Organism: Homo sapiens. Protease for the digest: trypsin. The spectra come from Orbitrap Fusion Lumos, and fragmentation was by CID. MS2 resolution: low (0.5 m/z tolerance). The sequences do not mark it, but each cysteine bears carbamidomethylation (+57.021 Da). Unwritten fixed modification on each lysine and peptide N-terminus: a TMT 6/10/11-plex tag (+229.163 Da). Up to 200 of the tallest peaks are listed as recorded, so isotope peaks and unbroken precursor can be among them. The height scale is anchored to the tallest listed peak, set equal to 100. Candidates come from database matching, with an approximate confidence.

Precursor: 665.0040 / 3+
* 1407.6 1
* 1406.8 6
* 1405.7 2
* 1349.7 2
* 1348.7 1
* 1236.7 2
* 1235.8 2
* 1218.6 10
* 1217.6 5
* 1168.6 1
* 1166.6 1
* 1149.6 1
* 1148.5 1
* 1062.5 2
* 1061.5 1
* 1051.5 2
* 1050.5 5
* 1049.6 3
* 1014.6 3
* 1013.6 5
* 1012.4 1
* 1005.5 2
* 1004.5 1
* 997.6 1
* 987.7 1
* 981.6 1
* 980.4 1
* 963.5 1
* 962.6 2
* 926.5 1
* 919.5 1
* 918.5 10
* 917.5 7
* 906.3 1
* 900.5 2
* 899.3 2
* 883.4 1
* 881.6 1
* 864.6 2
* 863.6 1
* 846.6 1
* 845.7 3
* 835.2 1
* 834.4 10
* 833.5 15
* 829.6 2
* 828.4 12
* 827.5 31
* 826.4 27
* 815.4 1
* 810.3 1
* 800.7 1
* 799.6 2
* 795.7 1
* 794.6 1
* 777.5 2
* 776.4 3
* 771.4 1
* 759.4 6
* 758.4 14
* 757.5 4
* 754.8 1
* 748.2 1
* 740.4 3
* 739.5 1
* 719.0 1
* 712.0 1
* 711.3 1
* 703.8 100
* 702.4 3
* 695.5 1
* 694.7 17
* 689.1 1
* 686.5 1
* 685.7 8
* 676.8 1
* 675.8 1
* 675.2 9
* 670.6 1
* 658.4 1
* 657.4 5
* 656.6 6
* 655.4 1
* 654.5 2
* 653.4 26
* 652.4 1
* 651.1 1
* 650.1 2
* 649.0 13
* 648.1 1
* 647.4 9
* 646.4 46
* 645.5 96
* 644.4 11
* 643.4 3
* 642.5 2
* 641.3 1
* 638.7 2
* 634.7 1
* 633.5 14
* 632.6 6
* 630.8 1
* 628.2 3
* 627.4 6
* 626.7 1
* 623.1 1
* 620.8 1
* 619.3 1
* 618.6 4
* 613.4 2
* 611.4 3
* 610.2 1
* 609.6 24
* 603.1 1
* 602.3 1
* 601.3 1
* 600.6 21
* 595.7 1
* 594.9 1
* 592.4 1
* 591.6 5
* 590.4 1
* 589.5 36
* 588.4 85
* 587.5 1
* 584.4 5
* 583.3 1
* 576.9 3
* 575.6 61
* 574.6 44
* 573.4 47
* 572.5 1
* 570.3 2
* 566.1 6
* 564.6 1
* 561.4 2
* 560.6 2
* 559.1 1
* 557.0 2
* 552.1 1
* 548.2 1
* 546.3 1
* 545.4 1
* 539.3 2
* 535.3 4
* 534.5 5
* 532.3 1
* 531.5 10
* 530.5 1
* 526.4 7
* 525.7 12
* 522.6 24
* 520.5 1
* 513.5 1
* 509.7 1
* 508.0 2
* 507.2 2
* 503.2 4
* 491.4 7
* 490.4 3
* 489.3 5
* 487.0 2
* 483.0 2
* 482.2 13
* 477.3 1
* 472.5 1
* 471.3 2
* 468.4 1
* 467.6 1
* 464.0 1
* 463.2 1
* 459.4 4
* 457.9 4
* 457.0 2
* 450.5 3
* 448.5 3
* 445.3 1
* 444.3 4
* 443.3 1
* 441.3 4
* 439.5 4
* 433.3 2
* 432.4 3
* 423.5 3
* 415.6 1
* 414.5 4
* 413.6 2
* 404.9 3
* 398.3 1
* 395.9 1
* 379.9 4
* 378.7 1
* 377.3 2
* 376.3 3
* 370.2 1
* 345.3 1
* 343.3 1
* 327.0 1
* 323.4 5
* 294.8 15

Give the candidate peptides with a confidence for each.
DVEPSCSGSSLGPDK (confidence 0.99)

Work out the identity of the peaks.
294.8 → y3++
376.3 → y1+
444.3 → b2+
445.3 → b2+ 13C
491.4 → y2+
522.6 → b8-H2O++
531.5 → b8++
573.4 → b3+
588.4 → y3+
589.5 → y3+ 13C
609.6 → b10-H2O++
645.5 → y4+
646.4 → y4+ 13C
653.4 → y11-H2O++ or b4-NH3+
675.2 → b11++
694.7 → b12-H2O++
703.8 → b12++
757.5 → b5+
758.4 → y5+
759.4 → y5+ 13C
827.5 → y6-H2O+
828.4 → y6-H2O+ 13C
917.5 → b6+
1218.6 → y10-H2O+
1236.7 → y10+
1405.7 → b12+

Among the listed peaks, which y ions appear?
y1, y2, y3, y4, y5 and y10.

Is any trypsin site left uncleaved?
The peptide contains none.

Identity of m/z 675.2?
mz=675.2; ion=b11++; description=the first 11 residues (DVEPSCSGSSL), charge 2+

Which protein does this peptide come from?
Peroxynitrite isomerase THAP4 (THAP4, Q8WY91), residues 264 to 278.